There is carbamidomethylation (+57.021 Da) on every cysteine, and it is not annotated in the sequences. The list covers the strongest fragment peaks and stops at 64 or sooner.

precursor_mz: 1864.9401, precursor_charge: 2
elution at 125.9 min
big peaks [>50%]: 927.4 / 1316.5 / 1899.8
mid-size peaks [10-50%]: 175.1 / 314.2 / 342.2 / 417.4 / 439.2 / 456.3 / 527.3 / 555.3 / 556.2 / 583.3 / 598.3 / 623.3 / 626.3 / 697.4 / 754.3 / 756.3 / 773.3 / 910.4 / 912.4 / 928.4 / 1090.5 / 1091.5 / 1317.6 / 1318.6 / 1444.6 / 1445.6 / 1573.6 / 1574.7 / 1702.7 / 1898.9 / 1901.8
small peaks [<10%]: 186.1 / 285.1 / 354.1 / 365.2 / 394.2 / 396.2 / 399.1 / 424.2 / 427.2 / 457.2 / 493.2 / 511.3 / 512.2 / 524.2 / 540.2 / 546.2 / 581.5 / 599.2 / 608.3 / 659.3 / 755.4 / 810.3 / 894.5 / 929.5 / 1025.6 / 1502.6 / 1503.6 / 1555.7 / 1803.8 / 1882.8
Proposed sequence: KGGVNVAAGTGISNYINTIPVEEQPEYPGNLELER
Reliability: 0.99
Alternatives: none
Modifications: none; Elemental formula: C163H258N44O56; Calculated monoisotopic mass: 3727.8693 Da; Intensity explained: 59%; Order not fixed by the main ion series: K1-G2, G3-V4, T10-G11, S13-I19, P20-V21, P25-E26, P28-G29, L33-E34
Ions assigned:
m/z 175.1: y1
m/z 186.1: b2
m/z 314.2: a4
m/z 342.2: b4
m/z 417.4: y3
m/z 439.2: b5-NH3
m/z 456.3: b5
m/z 527.3: a6
m/z 546.2: y4
m/z 555.3: b6
m/z 598.3: a7
m/z 608.3: b7-H2O
m/z 626.3: b7
m/z 659.3: y5
m/z 697.4: b8
m/z 754.3: b9
m/z 756.3: y6-NH3
m/z 773.3: y6
m/z 894.5: b11-H2O
m/z 910.4: y8-NH3
m/z 912.4: b11
m/z 927.4: y8
m/z 928.4: y8+i
m/z 1025.6: b12
m/z 1090.5: y9
m/z 1316.5: y11
m/z 1317.6: y11+i
m/z 1444.6: y12
m/z 1555.7: y13-H2O
m/z 1573.6: y13
m/z 1702.7: y14
m/z 1898.9: y16

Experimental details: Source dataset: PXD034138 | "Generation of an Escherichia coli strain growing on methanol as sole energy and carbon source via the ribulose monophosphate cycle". The sample analysed here came from Escherichia coli. Sample details: material: cells. Peptides were generated by digestion with trypsin. These spectra were measured on Orbitrap Fusion Lumos. Fragment m/z values are accurate only to about 0.5.